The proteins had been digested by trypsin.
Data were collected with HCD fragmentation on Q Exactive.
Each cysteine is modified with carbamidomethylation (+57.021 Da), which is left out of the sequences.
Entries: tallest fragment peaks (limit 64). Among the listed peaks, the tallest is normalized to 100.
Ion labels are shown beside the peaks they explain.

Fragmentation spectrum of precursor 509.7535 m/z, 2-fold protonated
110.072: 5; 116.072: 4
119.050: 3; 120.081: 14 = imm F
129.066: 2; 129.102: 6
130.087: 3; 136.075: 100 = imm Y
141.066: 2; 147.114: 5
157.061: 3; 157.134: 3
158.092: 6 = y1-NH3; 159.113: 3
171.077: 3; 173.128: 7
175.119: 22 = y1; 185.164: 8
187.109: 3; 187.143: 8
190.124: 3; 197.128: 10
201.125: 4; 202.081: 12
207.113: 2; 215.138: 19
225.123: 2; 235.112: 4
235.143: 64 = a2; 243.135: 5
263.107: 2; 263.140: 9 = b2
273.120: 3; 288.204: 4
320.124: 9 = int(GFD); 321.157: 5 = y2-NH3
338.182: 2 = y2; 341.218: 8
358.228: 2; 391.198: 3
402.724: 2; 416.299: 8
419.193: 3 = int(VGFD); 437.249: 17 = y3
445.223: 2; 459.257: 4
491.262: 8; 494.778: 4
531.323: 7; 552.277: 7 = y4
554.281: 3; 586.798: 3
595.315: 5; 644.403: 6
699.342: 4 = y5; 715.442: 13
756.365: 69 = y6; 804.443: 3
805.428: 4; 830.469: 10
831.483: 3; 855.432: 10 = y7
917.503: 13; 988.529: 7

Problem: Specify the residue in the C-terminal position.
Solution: It is arginine (R).

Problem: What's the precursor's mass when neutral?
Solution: The expression (m/z − 1.00728) × 2 evaluates to 1017.492 Da.

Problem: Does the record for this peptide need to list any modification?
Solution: No, there is none to report.

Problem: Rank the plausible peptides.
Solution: YVGFDVYR, 99%

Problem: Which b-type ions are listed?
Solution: b2.

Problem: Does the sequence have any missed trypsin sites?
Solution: The peptide contains none.

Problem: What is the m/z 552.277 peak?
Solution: mz=552.277; ion=y4; description=the last 4 residues (DVYR), charge 1+

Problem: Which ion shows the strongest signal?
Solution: For m/z 136.075, the assignment is imm Y: the immonium ion of tyrosine.